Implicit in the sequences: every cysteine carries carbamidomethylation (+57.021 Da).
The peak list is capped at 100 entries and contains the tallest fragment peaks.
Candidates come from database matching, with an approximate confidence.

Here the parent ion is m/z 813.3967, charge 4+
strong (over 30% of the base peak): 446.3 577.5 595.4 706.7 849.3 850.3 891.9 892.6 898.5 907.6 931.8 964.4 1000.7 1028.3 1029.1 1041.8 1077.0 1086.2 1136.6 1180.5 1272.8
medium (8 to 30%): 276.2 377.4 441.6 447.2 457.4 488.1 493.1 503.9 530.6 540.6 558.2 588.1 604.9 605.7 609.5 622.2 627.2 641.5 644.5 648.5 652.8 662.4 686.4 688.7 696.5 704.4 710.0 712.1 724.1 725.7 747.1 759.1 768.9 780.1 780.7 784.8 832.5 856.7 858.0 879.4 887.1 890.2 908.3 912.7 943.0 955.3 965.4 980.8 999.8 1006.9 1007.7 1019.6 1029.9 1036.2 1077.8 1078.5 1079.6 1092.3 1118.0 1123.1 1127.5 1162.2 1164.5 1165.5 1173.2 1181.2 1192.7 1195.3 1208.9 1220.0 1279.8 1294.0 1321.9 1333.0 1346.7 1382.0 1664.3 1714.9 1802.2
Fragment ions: 276.2: y2; 441.6: b4-H2O; 540.6: b5-H2O; 577.5: y5; 627.2: b11^2+; 644.5: b17^3+; 662.4: b12^2+; 686.4: y18^3+; 706.7: y6; 768.9: b14^2+; 832.5: b7 or b15^2+; 849.3: b22^3+; 891.9: y8; 908.3: y15^2+; 931.8: y24^3+; 964.4: y16^2+; 1006.9: y9; 1041.8: y27^3+; 1086.2: y19^2+; 1136.6: y20^2+; 1180.5: b20^2+; 1192.7: y10; 1321.9: y11
Peptide call: KTQTVCNFTDGALVQHQ(+0.98)EWDGKESTITR
Certainty: low
Other contenders: KTQTVCNFTDGALVQ(+0.98)HQEWDGKESTITR, very low
Positional isomers that this scan does not fully resolve.
Neutral mass: 3249.558 Da

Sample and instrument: The sample analysed here came from Bos taurus. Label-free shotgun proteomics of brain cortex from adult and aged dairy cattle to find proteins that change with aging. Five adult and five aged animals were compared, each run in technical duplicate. Experimental condition: material: brain cortex; health: healthy; treatment: adult (7-12 years). Proteins were subjected to digestion with trypsin. Setup: LTQ Orbitrap, CID. Low-resolution MS/MS; allow 0.5 m/z on fragment masses.